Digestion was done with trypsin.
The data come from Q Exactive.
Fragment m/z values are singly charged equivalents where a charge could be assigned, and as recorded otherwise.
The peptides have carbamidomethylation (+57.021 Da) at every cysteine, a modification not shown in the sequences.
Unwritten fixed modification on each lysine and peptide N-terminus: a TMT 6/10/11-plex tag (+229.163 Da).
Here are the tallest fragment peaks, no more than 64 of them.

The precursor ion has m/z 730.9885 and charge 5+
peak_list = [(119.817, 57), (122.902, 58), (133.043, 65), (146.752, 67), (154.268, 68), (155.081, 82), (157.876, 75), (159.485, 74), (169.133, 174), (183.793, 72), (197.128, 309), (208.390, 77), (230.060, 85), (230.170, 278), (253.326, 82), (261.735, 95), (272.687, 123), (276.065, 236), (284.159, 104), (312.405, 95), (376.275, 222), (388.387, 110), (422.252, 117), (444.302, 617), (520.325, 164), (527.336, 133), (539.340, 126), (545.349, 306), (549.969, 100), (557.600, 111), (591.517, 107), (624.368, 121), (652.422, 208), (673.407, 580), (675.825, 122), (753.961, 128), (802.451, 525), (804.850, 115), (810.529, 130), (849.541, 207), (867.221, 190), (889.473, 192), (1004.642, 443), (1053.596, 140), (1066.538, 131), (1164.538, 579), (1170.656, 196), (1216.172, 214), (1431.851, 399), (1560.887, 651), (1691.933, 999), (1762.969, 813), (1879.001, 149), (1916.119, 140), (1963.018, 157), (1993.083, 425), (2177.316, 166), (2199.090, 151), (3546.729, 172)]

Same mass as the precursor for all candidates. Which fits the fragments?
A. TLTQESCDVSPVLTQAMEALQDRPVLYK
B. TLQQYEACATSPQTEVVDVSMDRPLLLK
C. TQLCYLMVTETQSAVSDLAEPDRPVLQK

The answer is A.

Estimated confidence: 0.99
Annotation: y1 = 376.275 | y2 = 539.340 | y3 = 652.422 | y6 = 1004.642 | y8(2+) = 624.368 | y10 = 1431.851 | y11 = 1560.887 | y12 = 1691.933 | y13 = 1762.969 | b2 = 444.302 | b3 = 545.349 | b4 = 673.407 | b5 = 802.451 | b6 = 889.473 | b8 = 1164.538 | b3-H2O = 527.336 | internal PV-CO = 169.133 | internal PV = 197.128 | internal CD = 276.065 | internal VSP = 284.159 | immonium C(cam) = 133.043 | cleaved tag = 230.170